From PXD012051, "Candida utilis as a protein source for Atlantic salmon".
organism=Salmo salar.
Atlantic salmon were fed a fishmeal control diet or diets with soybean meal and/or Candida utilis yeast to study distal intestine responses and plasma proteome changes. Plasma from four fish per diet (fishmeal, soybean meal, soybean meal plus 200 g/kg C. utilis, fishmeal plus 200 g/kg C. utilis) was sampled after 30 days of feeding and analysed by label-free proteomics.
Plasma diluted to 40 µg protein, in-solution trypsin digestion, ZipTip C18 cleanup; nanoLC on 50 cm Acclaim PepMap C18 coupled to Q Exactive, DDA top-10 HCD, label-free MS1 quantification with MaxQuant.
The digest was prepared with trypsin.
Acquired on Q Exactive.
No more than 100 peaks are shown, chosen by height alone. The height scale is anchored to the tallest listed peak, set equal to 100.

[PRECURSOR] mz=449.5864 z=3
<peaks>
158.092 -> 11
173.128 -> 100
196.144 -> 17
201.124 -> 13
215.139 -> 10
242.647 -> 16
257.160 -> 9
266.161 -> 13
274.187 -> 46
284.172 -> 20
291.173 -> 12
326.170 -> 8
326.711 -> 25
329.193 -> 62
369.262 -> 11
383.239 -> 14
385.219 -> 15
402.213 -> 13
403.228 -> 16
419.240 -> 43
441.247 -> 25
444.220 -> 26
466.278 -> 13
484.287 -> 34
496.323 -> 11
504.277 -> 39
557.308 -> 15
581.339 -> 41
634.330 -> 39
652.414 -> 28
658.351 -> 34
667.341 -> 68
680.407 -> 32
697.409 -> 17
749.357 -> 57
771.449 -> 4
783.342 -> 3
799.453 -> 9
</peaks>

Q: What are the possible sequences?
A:
* VLRDPVYTEVR	high, 99%

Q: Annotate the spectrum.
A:
y2	274.187
y3	403.228
y4	504.277
y5	667.341
b3	369.262
b4	484.287
b4++	242.647
b5	581.339
b5++	291.173
b6	680.407
y1-NH3	158.092
y2-NH3	257.160
y3-H2O	385.219
b4-H2O	466.278
a6	652.414

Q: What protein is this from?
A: Zona pellucida sperm-binding protein 4 (LOC106573520, A0A1S3MLW1), residues 377 to 387.

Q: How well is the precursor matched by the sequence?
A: Since the calculated m/z is 449.5857, the error works out to +1.5 ppm.